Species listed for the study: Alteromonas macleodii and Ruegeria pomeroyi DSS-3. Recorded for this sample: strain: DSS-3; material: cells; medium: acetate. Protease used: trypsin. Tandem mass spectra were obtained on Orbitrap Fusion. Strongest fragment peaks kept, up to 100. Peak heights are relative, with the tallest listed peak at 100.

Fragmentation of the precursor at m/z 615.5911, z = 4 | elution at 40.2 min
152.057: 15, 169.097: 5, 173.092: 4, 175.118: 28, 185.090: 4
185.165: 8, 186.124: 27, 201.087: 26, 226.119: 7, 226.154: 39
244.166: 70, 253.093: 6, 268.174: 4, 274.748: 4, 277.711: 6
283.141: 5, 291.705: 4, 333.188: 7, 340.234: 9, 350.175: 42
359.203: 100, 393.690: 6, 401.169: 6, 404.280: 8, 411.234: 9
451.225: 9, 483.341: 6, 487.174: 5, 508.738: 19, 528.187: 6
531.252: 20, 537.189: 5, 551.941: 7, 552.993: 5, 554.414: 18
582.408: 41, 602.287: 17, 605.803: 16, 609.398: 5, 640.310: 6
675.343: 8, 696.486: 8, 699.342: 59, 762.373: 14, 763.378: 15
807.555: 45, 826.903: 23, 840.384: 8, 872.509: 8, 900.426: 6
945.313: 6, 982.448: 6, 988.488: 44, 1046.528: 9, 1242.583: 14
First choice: KRVVVPKPGAGKPSAGGSSPAGDPSR
Assignment confidence: very likely
Next best: nothing close
Molecular formula: C105H179N35O33
Calculated monoisotopic mass: 2458.3405 Da
Precursor error: -2.1 ppm
Explained intensity: 59%
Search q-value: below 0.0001
From protein: Translation initiation factor IF-2 (infB, Q5LWL4)
Location: 39-64
Species: Ruegeria pomeroyi
Measured neutral mass: 2458.335 Da
Annotation: 169.097: PA internal | 175.118: y_1 | 185.090: PS internal | 186.124: GK internal | 226.119: PGA internal | 226.154: PK internal | 268.174: b_2-17 | 283.141: PGAG internal | 291.705: b_5(2+) | 340.234: b_6(2+) | 350.175: y_7(2+) | 359.203: y_3 | 393.690: y_8(2+) | 404.280: b_7(2+) | 411.234: PGAGK internal | 483.341: b_4 | 531.252: y_5 | 554.414: a_5 | 582.408: b_5 | 602.287: y_6 | 609.398: b_12(2+) | 699.342: y_7 | 807.555: b_7 | 826.903: y_19(2+)